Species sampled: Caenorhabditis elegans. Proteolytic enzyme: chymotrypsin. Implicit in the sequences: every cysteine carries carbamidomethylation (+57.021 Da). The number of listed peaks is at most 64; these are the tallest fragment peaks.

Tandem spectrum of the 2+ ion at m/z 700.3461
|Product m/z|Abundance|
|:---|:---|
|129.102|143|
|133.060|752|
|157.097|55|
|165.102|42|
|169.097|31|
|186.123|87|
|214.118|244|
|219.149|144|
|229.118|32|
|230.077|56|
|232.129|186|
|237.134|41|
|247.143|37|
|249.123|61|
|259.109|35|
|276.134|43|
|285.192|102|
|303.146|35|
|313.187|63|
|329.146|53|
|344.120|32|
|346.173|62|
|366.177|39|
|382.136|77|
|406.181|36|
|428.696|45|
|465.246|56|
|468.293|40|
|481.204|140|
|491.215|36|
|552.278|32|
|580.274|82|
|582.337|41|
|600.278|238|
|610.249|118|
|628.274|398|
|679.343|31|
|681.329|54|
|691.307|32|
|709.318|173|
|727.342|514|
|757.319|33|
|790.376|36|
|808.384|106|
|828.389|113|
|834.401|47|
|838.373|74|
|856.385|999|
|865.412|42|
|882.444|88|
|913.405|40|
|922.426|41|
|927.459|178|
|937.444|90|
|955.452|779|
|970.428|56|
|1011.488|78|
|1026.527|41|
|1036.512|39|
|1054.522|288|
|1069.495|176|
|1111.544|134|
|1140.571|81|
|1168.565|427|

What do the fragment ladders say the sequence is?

For the precursor at m/z 700.3461 in charge state 2+, the neutral mass is 1398.678 Da.

y series, read from the C-terminus, starting from water plus a proton (19.018):
y1 133.060: +114.042 = N
y2 232.129: +99.069 = V
y 346.173: +114.044 = possibly N, or G + G
From the last y ion to the intact peptide (MH+): 1053.51 = a stretch of undetermined residues

For the b series, read from the N-terminus and start from a proton (1.007):
b2 247.143: +246.136 = maybe F + V; order not shown
b4 491.215: +244.072 = maybe D + E, or M(+15.99) + P; order not shown
b5 628.274: +137.059 = H
b6 727.342: +99.068 = V
b7 856.385: +129.043 = E
b8 955.452: +99.067 = V
b9 1054.522: +99.070 = V
b10 1111.544: +57.022 = G
b11 1168.565: +57.021 = G
Final b -> MH+ less water: 213.11 = maybe G + R, or N + V; order not shown

Reading, N- to C-terminus: (246.136 Da)(244.072 Da)HVEVVGGVN (unresolved stretches are given as masses).

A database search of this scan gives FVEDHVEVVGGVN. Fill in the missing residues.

246.136 Da is FV, whose residues add up to 246.137.
244.072 Da is ED, whose residues add up to 244.070.
The whole peptide comes to 1398.678 Da, against 1398.678 measured.

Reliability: 99%
Peak labels: 133.060 [y1]; 232.129 [y2]; 346.173 [y4]; 247.143 [b2]; 491.215 [b4]; 628.274 [b5]; 727.342 [b6]; 856.385 [b7]; 428.696 [b7^2]; 955.452 [b8]; 1054.522 [b9]; 1111.544 [b10]; 1168.565 [b11]; 214.118 [y2-H2O]; 329.146 [y4-NH3]; 838.373 [b7-H2O]; 937.444 [b8-H2O]; 1036.512 [b9-H2O]; 219.149 [a2]; 600.278 [a5]; 828.389 [a7]; 927.459 [a8]; 1026.527 [a9]; 1140.571 [a11]; 129.102 [int VG-CO]; 157.097 [int VG]; 229.118 [int VE]; 237.134 [int HV]; 313.187 [int VVGG]; 366.177 [int HVE]; 382.136 [int EDH]; 465.246 [int HVEV]; 481.204 [int VEDH]